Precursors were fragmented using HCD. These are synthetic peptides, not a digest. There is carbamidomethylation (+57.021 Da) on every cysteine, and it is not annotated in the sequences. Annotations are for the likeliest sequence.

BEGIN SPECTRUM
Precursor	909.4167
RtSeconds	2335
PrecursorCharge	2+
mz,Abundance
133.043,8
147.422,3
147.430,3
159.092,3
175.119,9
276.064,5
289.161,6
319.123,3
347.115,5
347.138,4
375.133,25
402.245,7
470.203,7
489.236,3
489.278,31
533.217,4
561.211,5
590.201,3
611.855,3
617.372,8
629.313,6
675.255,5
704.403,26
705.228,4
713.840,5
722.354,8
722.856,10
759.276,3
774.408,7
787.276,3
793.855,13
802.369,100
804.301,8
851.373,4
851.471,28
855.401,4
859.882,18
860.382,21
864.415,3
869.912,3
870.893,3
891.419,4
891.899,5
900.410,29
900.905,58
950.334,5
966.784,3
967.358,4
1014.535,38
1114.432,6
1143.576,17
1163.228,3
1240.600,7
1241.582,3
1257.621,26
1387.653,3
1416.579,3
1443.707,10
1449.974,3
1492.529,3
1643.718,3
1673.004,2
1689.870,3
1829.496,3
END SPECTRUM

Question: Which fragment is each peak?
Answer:
| m/z | ion |
|---|---|
| 175.119 | y1 |
| 289.161 | y2 |
| 402.245 | y3 |
| 489.278 | y4 |
| 617.372 | y5 |
| 704.403 | y6 |
| 851.471 | y7 |
| 1014.535 | y8 |
| 1143.576 | y9 |
| 1257.621 | y10 |
| 629.313 | y10++ |
| 1443.707 | y11 |
| 722.354 | y11++ |
| 802.369 | y12++ |
| 859.882 | y13++ |
| 375.133 | b3 |
| 561.211 | b4 |
| 675.255 | b5 |
| 804.301 | b6 |
| 967.358 | b7 |
| 1114.432 | b8 |
| 1416.579 | b11 |
| 1643.718 | b13 |
| 1240.600 | y10-NH3 |
| 713.840 | y11-NH3++ |
| 793.855 | y12-NH3++ |
| 851.373 | y13-NH3++ |
| 787.276 | b6-NH3 |
| 950.334 | b7-NH3 |
| 347.138 | a3 |
| 533.217 | a4 |
| 900.410 | p-H2O++ |
| 900.905 | p-NH3++ |
| 276.064 | DC internal |
| 319.123 | CW-CO internal |
| 347.115 | CW internal |
| 590.201 | CWNE internal |
| 133.043 | imm. C(cam) |
| 159.092 | imm. W |
| 722.856 | y11++ 13C |
| 860.382 | y13++ 13C |

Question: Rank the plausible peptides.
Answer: VDCWNEYFSKSLNR, very strong

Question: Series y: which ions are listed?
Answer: y1, y2, y3, y4, y5, y6, y7, y8, y9, y10, y11, y12 and y13.

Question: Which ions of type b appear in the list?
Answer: b3, b4, b5, b6, b7, b8, b11 and b13.